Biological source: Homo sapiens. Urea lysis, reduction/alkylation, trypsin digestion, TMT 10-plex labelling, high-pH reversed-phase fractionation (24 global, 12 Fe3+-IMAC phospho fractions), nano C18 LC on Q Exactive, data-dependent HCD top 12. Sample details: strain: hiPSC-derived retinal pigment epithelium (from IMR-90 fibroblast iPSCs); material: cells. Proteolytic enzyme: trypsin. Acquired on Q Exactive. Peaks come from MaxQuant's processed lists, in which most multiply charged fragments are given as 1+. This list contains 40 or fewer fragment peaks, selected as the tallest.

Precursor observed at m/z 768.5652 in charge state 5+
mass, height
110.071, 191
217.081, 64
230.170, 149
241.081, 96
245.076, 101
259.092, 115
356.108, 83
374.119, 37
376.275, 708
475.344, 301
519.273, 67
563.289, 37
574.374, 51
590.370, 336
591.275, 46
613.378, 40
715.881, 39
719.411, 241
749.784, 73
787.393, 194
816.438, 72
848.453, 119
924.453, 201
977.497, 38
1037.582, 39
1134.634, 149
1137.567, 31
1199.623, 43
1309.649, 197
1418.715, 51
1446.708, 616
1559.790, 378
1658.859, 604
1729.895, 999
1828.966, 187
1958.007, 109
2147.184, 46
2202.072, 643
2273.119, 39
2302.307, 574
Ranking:
1) (+229.16)-C(+57.02)GSGPVHISGQHLVAVEEDAESEDEEEEDVK(+229.16) (99%)
Mods: a TMT 6/10/11-plex tag on the N-terminus, carbamidomethylation on C1 and a TMT 6/10/11-plex tag on K31 | Calculated monoisotopic mass: 3837.7893 Da | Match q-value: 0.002 | Source protein: Nucleophosmin (NPM1, P06748) | Measured neutral mass: 3837.790 Da
Fragment assignments: 376.275 is y1; 475.344 is y2; 590.370 is y3; 719.411 is y4; 848.453 is y5; 977.497 is y6; 591.275 is b4; 787.393 is b6; 924.453 is b7; 519.273 is b8++; 1309.649 is b11; 1446.708 is b12; 1559.790 is b13; 1658.859 is b14; 1729.895 is b15; 1828.966 is b16; 1958.007 is b17; 2202.072 is b19; 2273.119 is b20; 1418.715 is a12; 217.081 is ES internal; 241.081 is EE-H2O internal; 245.076 is ED internal; 259.092 is EE internal; 356.108 is EED-H2O internal; 374.119 is EED internal; 110.071 is imm. H; 230.170 is tag ion